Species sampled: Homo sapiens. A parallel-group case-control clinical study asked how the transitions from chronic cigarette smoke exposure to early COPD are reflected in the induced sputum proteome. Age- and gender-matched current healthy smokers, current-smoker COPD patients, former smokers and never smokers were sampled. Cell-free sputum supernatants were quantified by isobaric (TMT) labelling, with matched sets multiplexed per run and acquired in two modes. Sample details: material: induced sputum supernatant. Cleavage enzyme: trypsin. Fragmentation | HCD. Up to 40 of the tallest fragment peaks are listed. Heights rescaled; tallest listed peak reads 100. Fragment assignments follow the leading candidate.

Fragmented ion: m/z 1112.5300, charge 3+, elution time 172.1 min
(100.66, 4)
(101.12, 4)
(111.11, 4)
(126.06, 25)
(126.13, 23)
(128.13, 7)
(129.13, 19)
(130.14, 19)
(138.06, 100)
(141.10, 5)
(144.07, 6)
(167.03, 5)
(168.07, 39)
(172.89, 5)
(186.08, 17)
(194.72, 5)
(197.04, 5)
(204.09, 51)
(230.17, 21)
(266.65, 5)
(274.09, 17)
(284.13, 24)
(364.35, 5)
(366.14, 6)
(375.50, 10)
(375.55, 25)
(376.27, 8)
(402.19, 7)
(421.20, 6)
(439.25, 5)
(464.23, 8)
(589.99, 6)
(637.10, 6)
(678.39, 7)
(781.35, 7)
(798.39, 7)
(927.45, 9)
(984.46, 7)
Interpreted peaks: none made
Suggested sequence: KHQQLKIHQC[Carbamidomethyl]QHTN[Deamidated]EPLFKC[Carbamidomethyl]TQEGC[Carbamidomethyl]GK
Confidence: very low
Lower-ranked matches: KHQQLKIHQC[Carbamidomethyl]QHTNEPLFKC[Carbamidomethyl]TQ[Deamidated]EGC[Carbamidomethyl]GK (very low); KHQQLKIHQC[Carbamidomethyl]Q[Deamidated]HTNEPLFKC[Carbamidomethyl]TQEGC[Carbamidomethyl]GK (very low); KHQQLKIHQ[Deamidated]C[Carbamidomethyl]QHTNEPLFKC[Carbamidomethyl]TQEGC[Carbamidomethyl]GK (very low)
The site of the modification is ambiguous.
Measured neutral mass: 3334.568 Da